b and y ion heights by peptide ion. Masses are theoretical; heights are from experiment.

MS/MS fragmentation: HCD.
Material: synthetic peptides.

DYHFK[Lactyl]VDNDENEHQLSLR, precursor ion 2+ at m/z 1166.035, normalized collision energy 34
ion at 1768.846, 129 <y_14>
ion at 1568.730, 138 <y_13>
ion at 1469.661, 214 <y_12>
ion at 1354.635, 134 <y_11>
ion at 1125.565, 88 <y_9>
ion at 996.522, 99 <y_8>
ion at 977.436, 38 <b_7>
ion at 882.479, 46 <y_7>
ion at 862.409, 49 <b_6>
ion at 763.341, 218 <b_5>
ion at 753.437, 195 <y_6>
ion at 735.334, 75 <y_12²⁺>
ion at 616.378, 98 <y_5>
ion at 563.225, 215 <b_4>
ion at 488.319, 94 <y_4>
ion at 416.156, 999 <b_3>
ion at 375.235, 138 <y_3>
ion at 288.203, 46 <y_2>
ion at 175.119, 182 <y_1>

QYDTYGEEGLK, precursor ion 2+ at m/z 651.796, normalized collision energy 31
ion at 1174.526, 111 <y_10>
ion at 1156.479, 47 <b_10>
ion at 1011.463, 476 <y_9>
ion at 986.374, 7 <b_8>
ion at 896.436, 321 <y_8>
ion at 795.388, 601 <y_7>
ion at 632.325, 999 <y_6>
ion at 587.767, 34 <y_10²⁺>
ion at 575.304, 117 <y_5>
ion at 508.204, 20 <b_4>
ion at 446.261, 221 <y_4>
ion at 398.198, 53 <y_7²⁺>
ion at 317.218, 364 <y_3>
ion at 292.129, 91 <b_2>
ion at 260.197, 225 <y_2>
ion at 147.113, 763 <y_1>

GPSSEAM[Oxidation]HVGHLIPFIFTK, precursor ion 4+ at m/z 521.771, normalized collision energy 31
ion at 1271.751, 5 <y_11>
ion at 1219.552, 4 <b_12>
ion at 1172.683, 26 <y_10>
ion at 912.388, 39 <b_9>
ion at 878.466, 30 <y_15²⁺>
ion at 865.518, 126 <y_7>
ion at 813.945, 33 <y_14²⁺>
ion at 778.426, 22 <y_13²⁺>
ion at 752.434, 999 <y_6>
ion at 715.348, 29 <b_14²⁺>
ion at 676.352, 9 <y_18³⁺>
ion at 655.381, 221 <y_5>
ion at 644.001, 67 <y_17³⁺>
ion at 610.280, 192 <b_12²⁺>
ion at 586.845, 10 <y_10²⁺>
ion at 558.334, 6 <y_9²⁺>
ion at 553.738, 425 <b_11²⁺>
ion at 508.313, 165 <y_4>
ion at 470.275, 12 <y_12³⁺>
ion at 458.188, 7 <b_5>
ion at 433.263, 9 <y_7²⁺>
ion at 407.189, 12 <b_12³⁺>
ion at 376.721, 424 <y_6²⁺>
ion at 369.494, 94 <b_11³⁺>
ion at 328.194, 46 <y_5²⁺>
ion at 248.160, 112 <y_2>
ion at 242.114, 81 <b_3>
ion at 155.081, 469 <b_2>
ion at 147.113, 241 <y_1>

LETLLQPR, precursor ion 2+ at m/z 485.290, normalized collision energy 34
ion at 856.489, 251 <y_7>
ion at 727.446, 999 <y_6>
ion at 626.398, 254 <y_5>
ion at 513.314, 443 <y_4>
ion at 400.230, 146 <y_3>
ion at 344.182, 67 <b_3>
ion at 272.172, 256 <y_2>
ion at 243.134, 295 <b_2>
ion at 175.119, 169 <y_1>